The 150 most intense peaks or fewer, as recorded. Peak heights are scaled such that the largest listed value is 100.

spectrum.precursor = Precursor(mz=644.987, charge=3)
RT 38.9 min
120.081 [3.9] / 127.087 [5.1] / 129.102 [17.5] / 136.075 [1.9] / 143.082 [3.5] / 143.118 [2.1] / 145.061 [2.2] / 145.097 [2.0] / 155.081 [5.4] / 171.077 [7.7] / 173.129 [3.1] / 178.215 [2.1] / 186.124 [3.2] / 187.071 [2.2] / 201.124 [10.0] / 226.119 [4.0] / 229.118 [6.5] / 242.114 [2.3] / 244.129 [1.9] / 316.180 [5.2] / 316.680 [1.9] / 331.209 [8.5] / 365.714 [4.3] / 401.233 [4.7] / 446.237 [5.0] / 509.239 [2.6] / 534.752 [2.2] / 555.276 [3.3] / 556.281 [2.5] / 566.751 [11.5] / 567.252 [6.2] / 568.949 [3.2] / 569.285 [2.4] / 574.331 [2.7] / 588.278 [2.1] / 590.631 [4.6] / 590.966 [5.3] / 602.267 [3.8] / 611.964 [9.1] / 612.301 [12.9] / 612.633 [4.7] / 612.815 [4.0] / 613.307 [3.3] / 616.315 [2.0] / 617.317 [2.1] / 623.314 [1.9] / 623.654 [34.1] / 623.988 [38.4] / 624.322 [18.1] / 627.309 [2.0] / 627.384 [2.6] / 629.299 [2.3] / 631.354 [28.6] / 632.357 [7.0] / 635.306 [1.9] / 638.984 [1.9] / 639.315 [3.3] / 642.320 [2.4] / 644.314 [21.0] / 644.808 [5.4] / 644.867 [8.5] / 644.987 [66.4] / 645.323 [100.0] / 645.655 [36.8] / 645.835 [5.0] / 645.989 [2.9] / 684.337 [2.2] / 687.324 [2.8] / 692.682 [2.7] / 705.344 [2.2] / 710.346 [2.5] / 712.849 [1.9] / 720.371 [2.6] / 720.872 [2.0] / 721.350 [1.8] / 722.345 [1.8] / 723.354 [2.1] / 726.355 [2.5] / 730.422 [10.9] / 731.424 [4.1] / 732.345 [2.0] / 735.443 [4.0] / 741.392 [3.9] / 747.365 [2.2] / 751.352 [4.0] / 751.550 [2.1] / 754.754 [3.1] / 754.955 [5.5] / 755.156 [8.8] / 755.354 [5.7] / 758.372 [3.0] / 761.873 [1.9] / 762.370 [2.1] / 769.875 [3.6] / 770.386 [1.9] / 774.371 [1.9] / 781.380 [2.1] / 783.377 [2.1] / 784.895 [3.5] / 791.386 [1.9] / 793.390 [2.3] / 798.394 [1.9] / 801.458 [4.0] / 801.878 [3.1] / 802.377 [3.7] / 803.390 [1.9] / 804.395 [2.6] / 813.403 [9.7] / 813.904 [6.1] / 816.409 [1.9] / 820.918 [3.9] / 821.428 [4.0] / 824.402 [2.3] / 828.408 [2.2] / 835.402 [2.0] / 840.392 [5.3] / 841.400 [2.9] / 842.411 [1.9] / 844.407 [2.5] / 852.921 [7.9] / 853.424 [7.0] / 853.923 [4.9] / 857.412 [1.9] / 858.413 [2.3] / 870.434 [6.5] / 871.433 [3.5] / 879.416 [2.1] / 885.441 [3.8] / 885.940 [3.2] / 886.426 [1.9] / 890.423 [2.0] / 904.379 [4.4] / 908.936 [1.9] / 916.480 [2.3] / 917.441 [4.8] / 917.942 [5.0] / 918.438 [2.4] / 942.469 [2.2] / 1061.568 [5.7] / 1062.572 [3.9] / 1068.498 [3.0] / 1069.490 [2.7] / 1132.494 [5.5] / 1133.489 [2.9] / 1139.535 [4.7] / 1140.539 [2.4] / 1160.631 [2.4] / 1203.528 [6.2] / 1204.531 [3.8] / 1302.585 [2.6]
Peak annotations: 201.124: a2, 229.118: b2, 316.180: y6^2+, 316.680: y6^2+ isotope, 331.209: y3, 365.714: y7^2+, 401.233: y8^2+, 446.237: y4, 509.239: b9^2+, 566.751: b10^2+, 567.252: b10^2+ isotope, 568.949: y16^3+, 569.285: y16^3+ isotope, 574.331: y5, 602.267: b11^2+, 611.964: y17^3+, 612.301: y17^3+ isotope, 612.633: y17^3+ 2nd isotope, 623.654: parent-64^3+, 623.988: parent-64^3+ isotope, 624.322: parent-64^3+ 2nd isotope, 631.354: y6, 632.357: y6 isotope, 638.984: parent-18^3+, 639.315: parent-17^3+, 642.320: b6, 644.987: parent^3+, 645.323: parent^3+ isotope, 645.655: parent^3+ 2nd isotope, 645.989: parent^3+ 3rd isotope, 730.422: y7, 731.424: y7 isotope, 741.392: b7, 801.458: y8, 801.878: b15^2+, 802.377: b15^2+ isotope, 820.918: y16-64^2+, 844.407: y16-17^2+, 852.921: y16^2+, 853.424: y16^2+ isotope, 853.923: y16^2+ 2nd isotope, 870.434: b8, 871.433: b8 isotope, 885.441: y17-64^2+, 885.940: y17-64^2+ isotope, 908.936: y17-17^2+, 916.480: y9, 917.441: y17^2+, 917.942: y17^2+ isotope, 918.438: y17^2+ 2nd isotope, 1068.498: b10-64, 1132.494: b10, 1133.489: b10 isotope, 1139.535: b11-64, 1140.539: b11-64 isotope, 1203.528: b11, 1204.531: b11 isotope
ID: VEGAREVEM(+15.99)DAVGKDGRV
Assignment confidence: 0.99
Mods: oxidation on M9
Calculated mass: 1931.9371 Da
Explained intensity: 64%
Backbone bonds with an ion: 12 of 17
Protein match: Carbamoyl-phosphate synthase [ammonia], mitochondrial (CPS1, P31327)
Species: Homo sapiens
Observed mass: 1931.939 Da

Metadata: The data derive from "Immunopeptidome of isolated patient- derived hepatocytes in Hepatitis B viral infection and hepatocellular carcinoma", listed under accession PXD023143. Sample: Homo sapiens. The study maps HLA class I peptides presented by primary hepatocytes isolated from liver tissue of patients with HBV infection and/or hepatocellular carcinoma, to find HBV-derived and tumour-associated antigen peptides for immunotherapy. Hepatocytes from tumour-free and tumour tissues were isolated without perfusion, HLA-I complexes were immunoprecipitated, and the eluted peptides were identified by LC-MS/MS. The spectra come from peptides that were not subjected to protease digestion. The mass spectrometer used was Orbitrap Fusion Lumos, with HCD as the fragmentation method.